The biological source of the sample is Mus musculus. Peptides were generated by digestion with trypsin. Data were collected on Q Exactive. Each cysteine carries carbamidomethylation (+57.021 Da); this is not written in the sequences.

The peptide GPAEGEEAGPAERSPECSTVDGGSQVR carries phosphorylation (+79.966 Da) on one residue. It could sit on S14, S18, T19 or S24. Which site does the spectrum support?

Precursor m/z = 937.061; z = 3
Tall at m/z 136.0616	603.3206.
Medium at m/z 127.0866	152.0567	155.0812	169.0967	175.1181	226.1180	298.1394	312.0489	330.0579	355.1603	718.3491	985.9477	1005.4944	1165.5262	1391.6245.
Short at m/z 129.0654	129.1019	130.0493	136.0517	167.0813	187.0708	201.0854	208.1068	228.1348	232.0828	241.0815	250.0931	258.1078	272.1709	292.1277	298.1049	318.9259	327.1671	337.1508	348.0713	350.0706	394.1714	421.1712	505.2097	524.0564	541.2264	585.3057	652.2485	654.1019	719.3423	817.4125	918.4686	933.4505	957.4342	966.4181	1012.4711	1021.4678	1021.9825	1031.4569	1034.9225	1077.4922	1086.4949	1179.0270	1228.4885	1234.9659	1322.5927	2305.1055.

The assignment to S14 agrees with y10 at 1005.4944, y11 at 1165.5262 and y13 at 1391.6245, while the assignment to S18 does not. S14 fits y10 at 1005.4944, y11 at 1165.5262 and y13 at 1391.6245; the alternative, T19, fails to. Compatible with y6 at 603.3206, y7 at 718.3491 and y13 at 1391.6245: S14. Not compatible: S24. Result: site S14, GPAEGEEAGPAERS(+79.97)PECSTVDGGSQVR.

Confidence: 0.99
What each peak is:
ion	m/z
a2	127.0866
AG internal	129.0654
b2	155.0812
PA internal	169.0967
y1	175.1181
EG internal	187.0708
AE internal	201.0854
b3-H2O	208.1068
b3	226.1180
QV internal	228.1348
AEG internal	258.1078
PAE internal	298.1394
a4	327.1671
b4-H2O	337.1508
b4	355.1603
b5-H2O	394.1714
b6	541.2264
y6-H2O	585.3057
y6	603.3206
b7-H2O	652.2485
y7	718.3491
y8	817.4125
y9	918.4686
y18-H3PO4²⁺	957.4342
b11	966.4181
y19-H3PO4²⁺	985.9477
y10	1005.4944
y20-H3PO4²⁺	1021.4678
y19²⁺	1034.9225
y11	1165.5262
y23-H3PO4²⁺	1179.0270
y13	1391.6245